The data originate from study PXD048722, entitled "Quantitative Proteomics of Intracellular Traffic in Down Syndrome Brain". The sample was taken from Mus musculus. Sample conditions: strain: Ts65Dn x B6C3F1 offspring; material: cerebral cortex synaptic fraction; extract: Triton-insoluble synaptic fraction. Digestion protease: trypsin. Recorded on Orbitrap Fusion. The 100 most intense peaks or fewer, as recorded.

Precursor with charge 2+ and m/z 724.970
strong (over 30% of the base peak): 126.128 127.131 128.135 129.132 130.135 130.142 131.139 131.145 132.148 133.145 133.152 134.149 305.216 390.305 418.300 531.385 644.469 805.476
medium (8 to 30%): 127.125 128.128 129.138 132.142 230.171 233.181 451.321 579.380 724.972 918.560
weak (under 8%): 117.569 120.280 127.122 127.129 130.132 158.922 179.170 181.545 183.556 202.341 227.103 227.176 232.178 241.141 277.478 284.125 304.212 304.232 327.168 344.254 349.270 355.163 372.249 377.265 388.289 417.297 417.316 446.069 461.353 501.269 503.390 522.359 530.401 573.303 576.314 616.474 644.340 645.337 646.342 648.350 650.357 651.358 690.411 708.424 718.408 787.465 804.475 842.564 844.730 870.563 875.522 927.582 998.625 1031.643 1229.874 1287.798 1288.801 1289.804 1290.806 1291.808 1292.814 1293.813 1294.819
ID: (+304.21)-IILPEGAK(+304.21) [near certain, 99%]
Modifications: a TMTpro tag on the N-terminus and a TMTpro tag on K8
Cleavages seen: 7 of 7
Source protein: Dolichyl-diphosphooligosaccharide--protein glycosyltransferase subunit 1 (Rpn1, Q91YQ5)
Protein's organism: Mus musculus
Marked peaks: 451.321: y(1)+; 522.359: y(2)+; 579.380: y(3)+; 708.424: y(4)+; 805.476: y(5)+; 918.560: y(6)+; 1031.643: y(7)+; 418.300: b(1)+; 531.385: b(2)+; 644.469: b(3)+; 870.563: b(5)+; 927.582: b(6)+; 998.625: b(7)+; 690.411: y(4)-H2O+; 787.465: y(5)-H2O+; 390.305: a(1)+; 503.390: a(2)+; 616.474: a(3)+; 842.564: a(5)+; 724.972: prec++; 227.103: int. PE; 227.176: int. IL; 284.125: int. PEG; 355.163: int. PEGA; 305.216: intact tag; 126.128: reporter ion; 127.122: reporter ion; 127.125: reporter ion; 127.129: reporter ion; 127.131: reporter ion; 128.128: reporter ion; 128.135: reporter ion; 129.132: reporter ion; 129.138: reporter ion; 130.132: reporter ion; 130.135: reporter ion; 130.142: reporter ion; 131.139: reporter ion; 131.145: reporter ion; 132.142: reporter ion; 132.148: reporter ion; 133.145: reporter ion; 133.152: reporter ion; 134.149: reporter ion